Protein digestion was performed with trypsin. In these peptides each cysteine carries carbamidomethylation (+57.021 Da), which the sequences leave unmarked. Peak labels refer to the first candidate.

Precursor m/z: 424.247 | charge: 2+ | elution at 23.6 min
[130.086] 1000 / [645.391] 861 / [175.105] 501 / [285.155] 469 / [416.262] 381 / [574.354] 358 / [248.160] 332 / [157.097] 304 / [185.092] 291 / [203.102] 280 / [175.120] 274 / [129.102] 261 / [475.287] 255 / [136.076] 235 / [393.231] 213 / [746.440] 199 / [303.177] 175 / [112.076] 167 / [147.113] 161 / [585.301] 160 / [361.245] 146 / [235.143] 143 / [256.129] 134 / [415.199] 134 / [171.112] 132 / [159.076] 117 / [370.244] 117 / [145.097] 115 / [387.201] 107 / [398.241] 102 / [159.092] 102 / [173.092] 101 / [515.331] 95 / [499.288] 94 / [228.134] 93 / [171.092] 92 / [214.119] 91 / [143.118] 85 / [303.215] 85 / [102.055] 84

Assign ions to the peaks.
147.113,y1
248.160,y2
361.245,y3
475.287,y4
574.354,y5
645.391,y6
746.440,y7
203.102,b2
129.102,y1-H2O
130.086,y1-NH3
185.092,b2-H2O
256.129,b3-H2O
175.105,a2
143.118,int AV-CO
145.097,int TA-CO
171.112,int AV
173.092,int TA
214.119,int VN
228.134,int NI
285.155,int AVN
398.241,int AVNI

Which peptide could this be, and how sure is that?
TTAVNITK, probability 99%

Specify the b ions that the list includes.
b2.

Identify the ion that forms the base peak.
The signal at m/z 130.086 corresponds to y1-NH3, namely the last residue (K), charge 1+ after loss of ammonia.

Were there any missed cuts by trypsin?
Missed sites: 0.